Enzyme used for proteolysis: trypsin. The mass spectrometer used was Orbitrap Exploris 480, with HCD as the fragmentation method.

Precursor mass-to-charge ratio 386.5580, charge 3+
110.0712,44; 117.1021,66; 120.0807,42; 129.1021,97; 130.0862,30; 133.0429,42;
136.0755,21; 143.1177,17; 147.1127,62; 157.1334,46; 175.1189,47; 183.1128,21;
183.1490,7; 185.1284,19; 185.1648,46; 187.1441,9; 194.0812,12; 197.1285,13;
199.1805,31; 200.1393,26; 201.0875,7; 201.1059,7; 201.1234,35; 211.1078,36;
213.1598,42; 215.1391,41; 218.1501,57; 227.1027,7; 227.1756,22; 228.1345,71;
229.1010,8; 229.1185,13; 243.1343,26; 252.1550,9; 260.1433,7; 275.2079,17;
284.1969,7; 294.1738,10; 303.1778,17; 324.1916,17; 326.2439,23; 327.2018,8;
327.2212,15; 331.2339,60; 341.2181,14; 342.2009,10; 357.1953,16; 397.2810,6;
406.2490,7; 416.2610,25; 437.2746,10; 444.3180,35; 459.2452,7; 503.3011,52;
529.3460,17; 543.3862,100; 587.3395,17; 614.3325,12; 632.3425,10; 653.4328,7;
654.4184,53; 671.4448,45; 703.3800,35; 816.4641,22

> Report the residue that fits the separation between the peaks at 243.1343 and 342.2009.
A residue mass of 99.0684, that of valine (V), matches the observed gap of 99.0666.

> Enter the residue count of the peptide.
Residue count: 10.

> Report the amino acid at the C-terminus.
The residue is lysine (K).

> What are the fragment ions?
[(129.1021, "y1-H2O"), (130.0862, "y1-NH3"), (147.1127, "y1"), (215.1391, "a2"), (243.1343, "b2"), (252.1550, "y4^2"), (275.2079, "y2"), (284.1969, "int. VLA"), (324.1916, "b3-H2O"), (342.2009, "b3"), (357.1953, "int. PMK"), (406.2490, "y3"), (437.2746, "b4-H2O"), (503.3011, "y4"), (614.3325, "y5-H2O"), (632.3425, "y5"), (703.3800, "y6"), (816.4641, "y7")]

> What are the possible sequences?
{"IEVLAEPMKK": "99%"}

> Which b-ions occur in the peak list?
b2 and b3.